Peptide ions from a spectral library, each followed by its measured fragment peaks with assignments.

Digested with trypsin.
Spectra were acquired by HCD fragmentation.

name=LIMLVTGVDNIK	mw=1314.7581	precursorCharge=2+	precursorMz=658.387
# m/z,Abundance,ion
147.113,17,y1
159.092,44,
170.060,14,
183.113,12,
186.126,13,
199.180,100,a2
214.119,43,
217.138,29,internal-IM-CO
227.176,75,b2
228.135,17,internal-NI
229.506,11,
245.132,32,internal-IM
333.194,20,
344.151,15,
344.200,13,internal-MLV
358.217,44,b3
397.753,11,
489.266,17,y4
501.242,14,
562.152,10,
593.306,9,
636.766,15,
645.355,33,y6
746.408,65,y7
758.415,25,
845.478,74,y8
869.436,12,
887.456,17,
958.539,19,
1002.493,36,
1089.602,60,y10
1101.571,15,
Certainty: 99%

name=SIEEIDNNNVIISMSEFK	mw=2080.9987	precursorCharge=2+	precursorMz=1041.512
# m/z,Abundance,ion
172.072,19,
173.129,93,a2
175.121,13,
200.141,15,
201.124,40,b2
210.027,12,
213.159,12,internal-VI
228.135,23,
230.081,11,internal-DN
231.098,11,internal-EE-CO
241.082,12,internal-EE-H2O
247.129,11,
254.415,10,
259.093,40,internal-EE
261.154,11,
294.183,28,y2
294.224,10,
306.791,12,
319.141,18,
330.168,31,b3
372.179,11,internal-IEE
431.215,14,a4
441.207,12,b4-H2O
459.213,55,b4
472.197,11,
505.276,16,
510.259,33,y4
553.250,10,
589.290,13,
641.302,28,y5
687.273,11,
728.330,100,y6
767.363,12,
841.411,76,y7
915.414,13,b8
954.502,61,y8
1013.420,11,
1024.426,17,
1033.520,16,
1053.572,17,y9
1093.485,14,
1167.607,17,y10
1179.535,15,
1251.656,21,
1281.644,24,y11
1301.553,16,
1510.715,52,y13
1580.766,14,
1624.788,19,
Certainty: 99%

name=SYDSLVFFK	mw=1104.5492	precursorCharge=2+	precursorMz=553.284
# m/z,Abundance,ion
120.081,11,immonium F
129.102,8,y1-H2O
130.086,4,y1-NH3
136.076,27,immonium Y
136.089,1,
143.118,10,
147.113,10,y1
160.076,1,
171.113,2,
173.129,2,internal-SL-CO
175.119,1,
178.086,6,
199.181,2,
201.123,4,internal-SL
203.067,2,internal-DS
204.135,2,
213.160,1,internal-LV
217.083,1,
219.150,1,internal-VF-CO
223.108,100,a2
233.093,1,b2-H2O
233.166,1,
235.118,1,
247.144,2,internal-VF
251.103,9,b2
251.149,2,
267.151,2,internal-FF-CO
276.171,2,y2-H2O
279.099,3,internal-YD
294.145,1,
294.182,11,y2
295.146,1,internal-FF
298.141,7,internal-DSL-H2O
300.192,4,internal-SLV
316.151,9,internal-DSL
364.152,1,
366.130,4,b3
387.226,1,
398.219,2,
415.219,8,internal-DSLV
435.151,1,b4-H2O
438.252,3,
439.249,2,
441.250,17,y3
447.263,1,internal-SLVF
517.268,1,
540.320,6,y4
562.289,3,
653.403,3,y5
678.367,1,
740.436,9,y6
753.362,1,
792.435,1,
837.454,2,y7-H2O
855.463,25,y7
878.481,2,
909.466,2,
1018.535,1,y8
Certainty: 99%